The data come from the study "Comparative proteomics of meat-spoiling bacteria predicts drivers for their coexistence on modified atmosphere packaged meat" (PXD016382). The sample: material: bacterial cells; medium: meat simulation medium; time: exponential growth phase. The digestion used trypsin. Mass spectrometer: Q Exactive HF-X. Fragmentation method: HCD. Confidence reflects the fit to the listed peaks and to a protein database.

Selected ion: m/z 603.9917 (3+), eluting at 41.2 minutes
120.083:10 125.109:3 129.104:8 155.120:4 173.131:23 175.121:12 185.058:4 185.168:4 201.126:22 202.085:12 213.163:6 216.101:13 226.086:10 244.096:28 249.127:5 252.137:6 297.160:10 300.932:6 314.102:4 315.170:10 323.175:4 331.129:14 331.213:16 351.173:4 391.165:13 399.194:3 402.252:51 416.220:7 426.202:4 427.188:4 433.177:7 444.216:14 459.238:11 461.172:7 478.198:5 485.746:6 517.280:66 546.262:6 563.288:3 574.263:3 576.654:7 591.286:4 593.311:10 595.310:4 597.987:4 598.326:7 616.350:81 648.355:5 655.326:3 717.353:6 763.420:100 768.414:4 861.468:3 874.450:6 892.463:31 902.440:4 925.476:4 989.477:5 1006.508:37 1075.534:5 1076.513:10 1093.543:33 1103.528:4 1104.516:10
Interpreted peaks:
y1 +R 175.12
y5 593.31
y12^2 648.36
b3 +QPA 297.16
y7-17^2 426.20
y9-18 1006.51
b4-17 351.17
b7-18 655.33
b8-18 768.41
b10-17 925.48
parent-18^3 597.99
immonium F 120.08
parent-18^3 M+1 598.33
Potential peptides:
1. QPAAFTGIVGM(ox)KPTYGR	90%
Modified residues: oxidation on M11
Error: +16.0 ppm
Intensity explained: 14%
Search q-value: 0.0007
Protein: Glutamyl-tRNA(Gln) amidotransferase subunit A (gatA, A0A5F0MIG2)